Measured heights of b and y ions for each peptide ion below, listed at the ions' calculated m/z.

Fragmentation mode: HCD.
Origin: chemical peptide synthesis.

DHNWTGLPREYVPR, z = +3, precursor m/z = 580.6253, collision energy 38
(916.500, 4%) <y7>
(744.391, 55%) <y12^2>
(687.370, 37%) <y11^2>
(663.346, 8%) <y5>
(594.330, 28%) <y10^2>
(543.806, 16%) <y9^2>
(534.303, 10%) <y4>
(515.296, 2%) <y8^2>
(458.754, 10%) <y7^2>
(371.240, 3%) <y3>
(367.136, 16%) <b3>
(272.172, 14%) <y2>
(253.093, 100%) <b2>
(175.119, 17%) <y1>

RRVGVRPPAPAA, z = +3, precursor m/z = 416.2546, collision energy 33
(579.354, 20%) <b11^2>
(523.287, 10%) <y6>
(495.309, 100%) <b9^2>
(459.791, 10%) <b8^2>
(362.738, 10%) <b6^2>
(258.145, 70%) <y3>
(157.108, 20%) <b2^2>

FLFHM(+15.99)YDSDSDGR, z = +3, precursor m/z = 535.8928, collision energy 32
(1198.443, 1%) <y10>
(1061.384, 22%) <y9>
(970.413, 5%) <b7>
(914.349, 28%) <y8>
(855.386, 3%) <b6>
(751.285, 25%) <y7>
(729.801, 13%) <y12^2>
(692.323, 6%) <b5>
(673.259, 31%) <y11^2>
(636.258, 68%) <y6>
(599.725, 44%) <y10^2>
(549.226, 39%) <y5>
(545.287, 7%) <b4>
(529.226, 1%) <b8^2>
(485.710, 5%) <b7^2>
(434.199, 66%) <y4>
(347.167, 20%) <y3>
(346.665, 2%) <b5^2>
(318.633, 1%) <y6^2>
(261.160, 24%) <b2>
(232.140, 100%) <y2>
(217.603, 3%) <y4^2>
(175.119, 7%) <y1>

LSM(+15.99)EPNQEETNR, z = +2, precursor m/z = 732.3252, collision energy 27
(1350.559, 1%) <y11>
(1263.527, 3%) <y10>
(1116.492, 22%) <y9>
(1074.441, 1%) <b9>
(987.449, 100%) <y8>
(945.398, 2%) <b8>
(890.396, 5%) <y7>
(816.356, 2%) <b7>
(776.353, 6%) <y6>
(688.297, 2%) <b6>
(675.783, 19%) <y11^2>
(648.295, 11%) <y5>
(632.267, 25%) <y10^2>
(574.254, 1%) <b5>
(558.749, 2%) <y9^2>
(519.252, 10%) <y4>
(494.228, 18%) <y8^2>
(477.201, 28%) <b4>
(390.210, 10%) <y3>
(348.159, 10%) <b3>
(289.162, 5%) <y2>
(201.123, 3%) <b2>
(175.119, 3%) <y1>

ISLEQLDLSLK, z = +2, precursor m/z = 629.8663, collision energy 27
(1145.641, 100%) <y10>
(1058.609, 86%) <y9>
(999.536, 13%) <b9>
(945.525, 92%) <y8>
(816.483, 76%) <y7>
(688.424, 41%) <y6>
(575.340, 36%) <y5>
(573.324, 25%) <y10^2>
(571.309, 15%) <b5>
(529.808, 47%) <y9^2>
(460.313, 8%) <y4>
(443.250, 7%) <b4>
(347.229, 26%) <y3>
(314.207, 6%) <b3>
(260.197, 5%) <y2>
(201.123, 54%) <b2>
(147.113, 16%) <y1>

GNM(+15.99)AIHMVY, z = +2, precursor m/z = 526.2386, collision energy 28
(880.406, 22%) <y7>
(870.396, 36%) <b8>
(771.328, 24%) <b7>
(733.370, 9%) <y6>
(662.333, 5%) <y5>
(640.287, 10%) <b6>
(549.249, 11%) <y4>
(503.228, 3%) <b5>
(497.728, 4%) <y8^2>
(440.706, 8%) <y7^2>
(435.702, 4%) <b8^2>
(390.144, 5%) <b4>
(386.167, 10%) <b7^2>
(320.647, 5%) <b6^2>
(319.107, 7%) <b3>
(281.150, 6%) <y2>
(182.081, 100%) <y1>
(172.072, 24%) <b2>